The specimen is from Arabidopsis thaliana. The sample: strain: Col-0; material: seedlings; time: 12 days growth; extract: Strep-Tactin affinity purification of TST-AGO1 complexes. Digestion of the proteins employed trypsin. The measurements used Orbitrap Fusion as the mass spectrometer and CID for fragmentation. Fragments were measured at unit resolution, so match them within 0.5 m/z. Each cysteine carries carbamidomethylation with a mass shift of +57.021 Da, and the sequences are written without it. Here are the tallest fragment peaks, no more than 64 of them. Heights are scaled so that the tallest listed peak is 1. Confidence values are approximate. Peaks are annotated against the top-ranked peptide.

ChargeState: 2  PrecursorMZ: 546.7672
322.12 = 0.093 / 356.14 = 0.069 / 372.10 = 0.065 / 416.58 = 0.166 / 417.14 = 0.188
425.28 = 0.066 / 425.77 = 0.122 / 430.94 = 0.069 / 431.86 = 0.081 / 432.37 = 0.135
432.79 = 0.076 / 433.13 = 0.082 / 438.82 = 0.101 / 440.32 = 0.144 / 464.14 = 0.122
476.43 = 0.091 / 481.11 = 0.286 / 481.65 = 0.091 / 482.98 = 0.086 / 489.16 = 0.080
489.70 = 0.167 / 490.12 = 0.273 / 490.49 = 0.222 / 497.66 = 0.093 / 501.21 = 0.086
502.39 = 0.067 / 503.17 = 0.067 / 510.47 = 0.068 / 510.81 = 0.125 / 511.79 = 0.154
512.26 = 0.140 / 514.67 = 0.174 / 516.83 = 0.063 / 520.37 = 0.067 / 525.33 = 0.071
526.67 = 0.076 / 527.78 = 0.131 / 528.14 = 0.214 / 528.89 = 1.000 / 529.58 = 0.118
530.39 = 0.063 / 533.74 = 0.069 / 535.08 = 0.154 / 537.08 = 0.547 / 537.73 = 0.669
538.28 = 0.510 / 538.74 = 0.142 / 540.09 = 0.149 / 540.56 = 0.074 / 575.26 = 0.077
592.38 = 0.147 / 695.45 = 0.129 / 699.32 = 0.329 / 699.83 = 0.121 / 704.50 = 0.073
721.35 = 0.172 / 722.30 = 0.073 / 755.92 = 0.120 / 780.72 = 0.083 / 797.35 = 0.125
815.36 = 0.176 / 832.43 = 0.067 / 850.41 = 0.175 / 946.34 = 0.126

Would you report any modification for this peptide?
Yes. Modification list: acetylation on the N-terminus.

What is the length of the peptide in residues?
Residues: 9.

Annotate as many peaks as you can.
372.10: b_3
425.77: y_7++
464.14: y_4
490.49: y_8++
501.21: b_4
537.73: precursor-H2O++
575.26: y_5-NH3
592.38: y_5
699.32: b_6-NH3
721.35: y_6
722.30: y_6 isotope
797.35: b_7-H2O
815.36: b_7
832.43: y_7-H2O
850.41: y_7
946.34: b_8

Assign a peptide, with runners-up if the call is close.
(+42.01)-AEEEKSVMK
Match confidence: confident

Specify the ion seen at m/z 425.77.
Ion: y_7++. m/z: 425.77. Corresponds to the last 7 residues (EEKSVMK), charge 2+.

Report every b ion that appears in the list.
b3, b4, b7 and b8.

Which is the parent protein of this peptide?
(thale cress) hypothetical protein (At1g68300, A0A178W6R0), residues 2 to 10.

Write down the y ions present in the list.
y4, y5, y6, y7 and y8.